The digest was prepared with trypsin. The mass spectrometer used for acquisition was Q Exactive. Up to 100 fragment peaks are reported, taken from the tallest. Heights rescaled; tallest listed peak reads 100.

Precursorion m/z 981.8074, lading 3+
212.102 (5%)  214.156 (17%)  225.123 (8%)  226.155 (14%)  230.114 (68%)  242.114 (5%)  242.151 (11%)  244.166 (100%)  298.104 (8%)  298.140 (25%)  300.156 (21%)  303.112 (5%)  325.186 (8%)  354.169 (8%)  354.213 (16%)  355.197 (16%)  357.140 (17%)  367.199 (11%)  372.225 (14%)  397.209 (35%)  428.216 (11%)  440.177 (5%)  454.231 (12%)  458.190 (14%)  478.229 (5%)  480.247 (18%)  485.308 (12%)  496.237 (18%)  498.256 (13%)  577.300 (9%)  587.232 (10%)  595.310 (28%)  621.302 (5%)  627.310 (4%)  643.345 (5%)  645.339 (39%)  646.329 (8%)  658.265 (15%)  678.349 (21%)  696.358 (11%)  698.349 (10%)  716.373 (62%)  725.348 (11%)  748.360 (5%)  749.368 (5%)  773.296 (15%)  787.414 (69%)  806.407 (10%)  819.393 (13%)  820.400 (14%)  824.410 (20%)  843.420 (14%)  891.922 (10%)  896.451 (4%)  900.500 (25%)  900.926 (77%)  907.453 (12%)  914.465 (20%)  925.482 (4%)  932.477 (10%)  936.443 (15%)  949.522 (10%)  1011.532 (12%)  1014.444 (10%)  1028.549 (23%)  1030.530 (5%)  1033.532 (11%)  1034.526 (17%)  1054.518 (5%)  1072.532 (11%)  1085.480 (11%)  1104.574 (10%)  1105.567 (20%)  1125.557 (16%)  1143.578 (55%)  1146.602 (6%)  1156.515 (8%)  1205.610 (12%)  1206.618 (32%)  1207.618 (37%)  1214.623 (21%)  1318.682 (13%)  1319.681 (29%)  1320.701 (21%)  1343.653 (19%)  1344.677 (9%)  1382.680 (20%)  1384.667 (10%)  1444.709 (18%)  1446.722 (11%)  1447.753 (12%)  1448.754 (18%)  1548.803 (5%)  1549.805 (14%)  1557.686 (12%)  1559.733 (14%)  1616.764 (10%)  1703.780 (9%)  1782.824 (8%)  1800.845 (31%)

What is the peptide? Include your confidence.
TQPTPAEVTFAPSGN(+0.98)TEADQLAAC(+57.02)LQPK (confident)

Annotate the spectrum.
244.166 = y2+, 372.225 = y3+, 485.308 = y4+, 645.339 = y5+, 716.373 = y6+, 787.414 = y7+, 900.500 = y8+, 1028.549 = y9+, 1214.623 = y11+, 1343.653 = y12+, 1444.709 = y13+, 1559.733 = y14+, 1616.764 = y15+, 1703.780 = y16+, 900.926 = y17++, 936.443 = y18++, 230.114 = b2+, 428.216 = b4+, 725.348 = b7+, 824.410 = b8+, 1072.532 = b10+, 1143.578 = b11+, 1384.667 = b14+, 1800.845 = b18+, 226.155 = y2-H2O+, 354.213 = y3-H2O+, 355.197 = y3-NH3+, 1011.532 = y9-NH3+, 891.922 = y17-H2O++, 212.102 = b2-H2O+, 806.407 = b8-H2O+, 907.453 = b9-H2O+, 1054.518 = b10-H2O+, 1125.557 = b11-H2O+, 1782.824 = b18-H2O+, 214.156 = internal QL-CO, 242.114 = internal PSG, 242.151 = internal QL, 298.140 = internal PAE, 300.156 = internal AEV, 303.112 = internal AAC(+57.02), 357.140 = internal PSGN(+0.98), 367.199 = internal PTPA, 397.209 = internal PAEV, 458.190 = internal PSGN(+0.98)T, 496.237 = internal PTPAE, 498.256 = internal PAEVT, 587.232 = internal PSGN(+0.98)TE, 595.310 = internal PTPAEV

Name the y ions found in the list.
y2, y3, y4, y5, y6, y7, y8, y9, y11, y12, y13, y14, y15, y16, y17 and y18.

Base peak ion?
mz=244.166; ion=y2+; description=the last 2 residues (PK), charge 1+

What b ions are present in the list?
b2, b4, b7, b8, b10, b11, b14 and b18.

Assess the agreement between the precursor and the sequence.
+1.2 ppm, based on a calculated m/z of 981.8062.